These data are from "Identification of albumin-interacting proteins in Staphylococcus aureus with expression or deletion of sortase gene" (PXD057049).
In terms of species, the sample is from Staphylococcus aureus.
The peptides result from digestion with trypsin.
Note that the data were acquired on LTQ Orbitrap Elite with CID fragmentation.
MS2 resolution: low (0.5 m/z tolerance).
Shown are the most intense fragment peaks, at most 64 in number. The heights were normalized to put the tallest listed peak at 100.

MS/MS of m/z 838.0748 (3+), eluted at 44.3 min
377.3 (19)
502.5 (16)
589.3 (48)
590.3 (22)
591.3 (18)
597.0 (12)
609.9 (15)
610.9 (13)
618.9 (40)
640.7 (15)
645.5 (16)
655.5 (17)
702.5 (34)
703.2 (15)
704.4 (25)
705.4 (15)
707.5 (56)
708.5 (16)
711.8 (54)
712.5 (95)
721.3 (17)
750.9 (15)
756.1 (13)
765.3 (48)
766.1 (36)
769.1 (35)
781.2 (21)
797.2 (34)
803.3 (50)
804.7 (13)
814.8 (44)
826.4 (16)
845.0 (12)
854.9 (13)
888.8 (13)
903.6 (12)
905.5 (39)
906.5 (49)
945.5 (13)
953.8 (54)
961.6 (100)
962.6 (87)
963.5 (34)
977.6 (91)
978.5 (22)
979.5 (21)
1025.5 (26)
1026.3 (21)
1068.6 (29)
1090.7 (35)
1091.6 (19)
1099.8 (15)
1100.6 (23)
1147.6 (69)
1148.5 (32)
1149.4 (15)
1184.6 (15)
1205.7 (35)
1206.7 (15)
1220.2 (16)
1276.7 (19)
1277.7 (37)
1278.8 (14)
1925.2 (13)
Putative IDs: {"AFDEKLFTFHADIC[Propionamide]TLPDTEK": "favoured, 70%", "anything else": "outside chance, 30%"}
Identified fragments: 377.3: y3, 589.3: y5, 702.5: y6, 803.3: y7, 977.6: y8, 1090.7: y9, 1205.7: y10, 1276.7: y11, 707.5: y12++, 781.2: y13++, 961.6: y16++, 1025.5: y17++, 1147.6: y19++, 814.8: y20+++, 704.4: b6, 1099.8: b9, 618.9: b10++, 711.8: b12++, 1068.6: b18++, 609.9: b10-H2O++, 645.5: b11-H2O++, 953.8: b16-H2O++, 590.3: y5 isotope, 705.4: b6 isotope, 978.5: y8 isotope, 1091.6: y9 isotope, 1206.7: y10 isotope